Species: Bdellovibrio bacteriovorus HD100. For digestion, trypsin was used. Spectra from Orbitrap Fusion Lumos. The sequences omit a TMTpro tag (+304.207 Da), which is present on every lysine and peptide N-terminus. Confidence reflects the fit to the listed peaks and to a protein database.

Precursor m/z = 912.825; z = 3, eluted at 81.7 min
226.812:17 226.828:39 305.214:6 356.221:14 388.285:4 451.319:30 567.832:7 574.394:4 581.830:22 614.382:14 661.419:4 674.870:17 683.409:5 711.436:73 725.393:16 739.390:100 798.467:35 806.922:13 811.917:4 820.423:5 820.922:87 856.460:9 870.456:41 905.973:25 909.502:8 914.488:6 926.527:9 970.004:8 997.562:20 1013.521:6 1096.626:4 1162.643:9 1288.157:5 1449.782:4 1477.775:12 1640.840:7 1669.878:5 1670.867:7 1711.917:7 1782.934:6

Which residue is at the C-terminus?
K = lysine.

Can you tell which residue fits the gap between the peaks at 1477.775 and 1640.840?
Between the peaks lies a gap of 163.065, matching tyrosine (Y), for which the residue mass is 163.063.

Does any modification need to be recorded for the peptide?
No.

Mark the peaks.
451.319 (y1+) | 614.382 (y2+) | 711.436 (y3+) | 356.221 (y3++) | 798.467 (y4+) | 926.527 (y5+) | 997.562 (y6+) | 1096.626 (y7+) | 574.394 (b2+) | 1162.643 (b7+) | 581.830 (b7++) | 674.870 (b8++) | 1477.775 (b9+) | 739.390 (b9++) | 1640.840 (b10+) | 820.922 (b10++) | 870.456 (b11++) | 905.973 (b12++) | 970.004 (b13++) | 1013.521 (b14++) | 909.502 (y5-NH3+) | 811.917 (b10-H2O++) | 1449.782 (a9+) | 305.214 (cleaved tag)

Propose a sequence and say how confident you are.
1. RLPFTNEWEYVAQSPYK	very high

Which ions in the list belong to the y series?
y1, y2, y3, y4, y5, y6 and y7.